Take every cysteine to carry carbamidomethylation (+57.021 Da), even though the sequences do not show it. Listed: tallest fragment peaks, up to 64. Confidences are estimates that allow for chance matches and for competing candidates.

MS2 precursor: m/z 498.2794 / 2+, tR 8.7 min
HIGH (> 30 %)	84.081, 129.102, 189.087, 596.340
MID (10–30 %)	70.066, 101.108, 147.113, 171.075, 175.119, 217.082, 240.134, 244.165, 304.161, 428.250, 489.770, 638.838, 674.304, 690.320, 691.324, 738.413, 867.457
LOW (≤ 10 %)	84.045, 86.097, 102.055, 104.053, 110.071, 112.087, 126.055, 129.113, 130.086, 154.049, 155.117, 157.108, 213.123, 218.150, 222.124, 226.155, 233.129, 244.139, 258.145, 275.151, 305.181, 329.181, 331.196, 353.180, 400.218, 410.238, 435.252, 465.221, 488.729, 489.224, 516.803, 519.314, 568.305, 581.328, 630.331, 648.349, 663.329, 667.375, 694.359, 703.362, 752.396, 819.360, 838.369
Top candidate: KEAAPAPSPK 0.99
Modifications: none; Chemical formula: C44H74N12O14; Theoretical neutral mass: 994.5447 Da; Error: -0.5 ppm; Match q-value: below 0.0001; Organism: Nasonia vitripennis
Annotation:
* 70.066 = immonium P
* 84.045 = immonium E-H2O
* 84.081 = immonium K-NH3
* 101.108 = a1
* 102.055 = immonium E
* 129.102 = y1-H2O
* 130.086 = y1-NH3
* 147.113 = y1
* 226.155 = y2-H2O
* 240.134 = b2-H2O
* 244.165 = y2
* 258.145 = b2
* 329.181 = b3
* 331.196 = y3
* 353.180 = internal PAPS
* 400.218 = b4
* 410.238 = y4-H2O
* 428.250 = y4
* 489.770 = precursor-NH3 2+
* 568.305 = b6
* 596.340 = y6
* 667.375 = y7
* 738.413 = y8
* 752.396 = b8
* 867.457 = y9

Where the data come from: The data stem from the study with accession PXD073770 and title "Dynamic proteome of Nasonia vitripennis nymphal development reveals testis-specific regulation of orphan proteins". The sample was prepared from Nasonia vitripennis. Protein cleavage by trypsin. Instrument | Q Exactive HF.